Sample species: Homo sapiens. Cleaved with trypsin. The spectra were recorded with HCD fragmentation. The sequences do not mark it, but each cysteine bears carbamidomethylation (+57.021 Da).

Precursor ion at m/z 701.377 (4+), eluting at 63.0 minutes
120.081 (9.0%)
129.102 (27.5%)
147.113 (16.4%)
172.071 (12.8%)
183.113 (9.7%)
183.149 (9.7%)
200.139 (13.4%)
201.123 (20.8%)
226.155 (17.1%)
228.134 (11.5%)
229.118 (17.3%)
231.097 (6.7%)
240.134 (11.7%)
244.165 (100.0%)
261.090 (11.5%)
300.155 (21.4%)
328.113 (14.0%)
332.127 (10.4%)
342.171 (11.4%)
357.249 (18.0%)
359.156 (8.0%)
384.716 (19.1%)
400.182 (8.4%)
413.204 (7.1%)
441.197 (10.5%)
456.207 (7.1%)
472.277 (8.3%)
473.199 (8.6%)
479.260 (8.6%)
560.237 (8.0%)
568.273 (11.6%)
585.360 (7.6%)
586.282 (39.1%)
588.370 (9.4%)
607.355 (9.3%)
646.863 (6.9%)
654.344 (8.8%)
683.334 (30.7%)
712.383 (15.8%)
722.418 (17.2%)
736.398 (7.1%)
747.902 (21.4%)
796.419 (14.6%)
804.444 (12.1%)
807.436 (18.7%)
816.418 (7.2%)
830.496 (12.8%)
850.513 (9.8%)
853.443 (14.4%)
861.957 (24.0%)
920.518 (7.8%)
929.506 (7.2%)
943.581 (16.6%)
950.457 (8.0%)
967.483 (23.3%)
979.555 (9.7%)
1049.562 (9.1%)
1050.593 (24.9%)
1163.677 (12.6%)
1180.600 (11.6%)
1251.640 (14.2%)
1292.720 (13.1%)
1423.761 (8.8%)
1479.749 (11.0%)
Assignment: LNKDDPIGNIN[Deamidated]LAMEIAEKHLDIPK
Confidence: leaning
Not ruled out: LNKDDPIGNINLAMEIAEKHLDIPK at M+1 - doubtful
The extra dalton could be deamidation or an isotope peak.
From protein: Alpha-actinin-2 (ACTN2, P35609); Neutral mass: 2801.479 Da
Matched peaks under the best match: y1-H2O (129.102), y1 (147.113), internal GN (172.071), a2 (200.139), internal IN[Deamidated]-CO (201.123), y2-H2O (226.155), b2 (228.134), internal IN[Deamidated] (229.118), y2 (244.165), internal ME (261.090), internal N[Deamidated]LA (300.155), internal DDP (328.113), internal AME (332.127), b6 2+ (342.171), y3 (357.249), internal KDD (359.156), internal GNIN[Deamidated] (400.182), internal DDPI (441.197), internal KDDP (456.207), y4 (472.277), internal NKDD (473.199), internal HLDI (479.260), b5-H2O (568.273), y5 (585.360), b5 (586.282), y11 2+ (646.863), b6 (683.334), y12 2+ (712.383), y6 (722.418), y13 2+ (747.902), b7 (796.419), y14 2+ (804.444), y22 3+ (816.418), y7 (850.513), b8 (853.443), y15 2+ (861.957), b9-NH3 (950.457), b9 (967.483), y8 (979.555), y9 (1050.593), y10 (1163.677), y11 (1292.720), y12 (1423.761)